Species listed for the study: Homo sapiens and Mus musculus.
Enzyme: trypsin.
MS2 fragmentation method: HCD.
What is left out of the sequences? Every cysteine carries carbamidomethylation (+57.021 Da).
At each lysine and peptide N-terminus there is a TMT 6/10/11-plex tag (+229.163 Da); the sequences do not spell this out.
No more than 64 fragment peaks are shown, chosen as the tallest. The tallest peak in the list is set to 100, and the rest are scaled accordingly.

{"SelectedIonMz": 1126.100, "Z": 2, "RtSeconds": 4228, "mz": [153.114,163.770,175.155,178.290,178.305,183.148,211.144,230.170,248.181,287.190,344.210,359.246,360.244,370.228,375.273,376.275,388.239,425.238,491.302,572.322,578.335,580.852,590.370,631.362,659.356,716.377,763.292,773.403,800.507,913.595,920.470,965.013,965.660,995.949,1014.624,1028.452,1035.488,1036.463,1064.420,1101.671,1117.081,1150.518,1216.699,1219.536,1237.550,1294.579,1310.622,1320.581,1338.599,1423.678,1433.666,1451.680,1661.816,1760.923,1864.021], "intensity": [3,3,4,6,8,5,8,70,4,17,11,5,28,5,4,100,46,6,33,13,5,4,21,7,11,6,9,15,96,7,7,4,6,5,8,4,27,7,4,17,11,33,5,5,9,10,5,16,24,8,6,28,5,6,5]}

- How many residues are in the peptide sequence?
  A total of 18 residues.

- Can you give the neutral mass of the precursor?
  In daltons, 2250.185, from (m/z − 1.00728) × 2.

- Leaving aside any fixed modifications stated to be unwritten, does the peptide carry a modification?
  None.

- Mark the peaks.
  376.275 y1+, 491.302 y2+, 590.370 y3+, 800.507 y5+, 913.595 y6+, 1101.671 y8+, 1216.699 y9+, 287.190 b1+, 388.239 b2+, 572.322 b4+, 659.356 b5+, 716.377 b6+, 773.403 b7+, 920.470 b8+, 1035.488 b9+, 1150.518 b10+, 1237.550 b11+, 1338.599 b12+, 1451.680 b13+, 1661.816 b15+, 359.246 y1-NH3+, 370.228 b2-H2O+, 1219.536 b11-H2O+, 1320.581 b12-H2O+, 1433.666 b13-H2O+, 360.244 a2+, 631.362 a5+, 1117.081 precursor-H2O++, 183.148 internal LP-CO, 211.144 internal LP, 425.238 internal PLVD, 230.170 whole tag

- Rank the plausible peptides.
  GTPSSGGFDDSTLPLVDK
Match confidence: almost certain, 99%

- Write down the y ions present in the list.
  y1, y2, y3, y5, y6, y8 and y9.